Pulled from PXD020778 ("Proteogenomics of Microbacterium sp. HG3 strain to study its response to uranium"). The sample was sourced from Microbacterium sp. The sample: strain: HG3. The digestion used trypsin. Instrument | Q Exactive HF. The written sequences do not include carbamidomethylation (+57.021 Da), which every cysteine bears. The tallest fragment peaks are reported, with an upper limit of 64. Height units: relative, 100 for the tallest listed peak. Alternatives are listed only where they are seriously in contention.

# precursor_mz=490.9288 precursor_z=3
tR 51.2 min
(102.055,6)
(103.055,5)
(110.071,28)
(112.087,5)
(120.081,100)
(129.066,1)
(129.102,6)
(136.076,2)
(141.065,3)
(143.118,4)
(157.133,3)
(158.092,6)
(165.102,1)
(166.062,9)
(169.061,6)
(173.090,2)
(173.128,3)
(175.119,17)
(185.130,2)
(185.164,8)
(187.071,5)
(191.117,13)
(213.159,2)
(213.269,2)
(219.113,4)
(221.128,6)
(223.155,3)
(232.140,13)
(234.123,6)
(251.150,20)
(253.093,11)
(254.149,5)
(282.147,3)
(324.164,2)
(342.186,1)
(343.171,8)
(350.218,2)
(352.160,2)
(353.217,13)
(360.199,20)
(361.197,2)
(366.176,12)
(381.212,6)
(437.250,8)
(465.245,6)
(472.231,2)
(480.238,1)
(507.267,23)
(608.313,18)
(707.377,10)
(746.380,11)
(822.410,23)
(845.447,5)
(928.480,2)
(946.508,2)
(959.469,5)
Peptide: EGLVLHDVTFQGR [99%]
Calculated monoisotopic mass: 1469.7627 Da
Precursor error: +1.3 ppm
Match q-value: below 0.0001
Neutral mass: 1469.765 Da
Explained peaks:
- 120.081: immonium F
- 110.071: immonium H
- 507.267: y4
- 822.410: y7
- 360.199: y3
- 251.150: LH internal
- 608.313: y5
- 175.119: y1
- 232.140: y2
- 366.176: LHD internal
- 746.380: b7-H2O
- 253.093: HD internal
- 707.377: y6
- 185.164: LV-CO internal
- 343.171: y3-NH3
- 169.061: b2-H2O
- 102.055: a1
- 158.092: y1-NH3
- 465.245: VLHD internal
- 381.212: b4-H2O
- 845.447: b8-H2O
- 187.071: b2
- 112.087: immonium R-NH3
- 959.469: y8
- 223.155: LH-CO internal
- 282.147: b3-H2O
- 352.160: HDV internal
- 350.218: VLH internal
- 213.159: LV internal
- 480.238: y8++
- 342.186: y3-H2O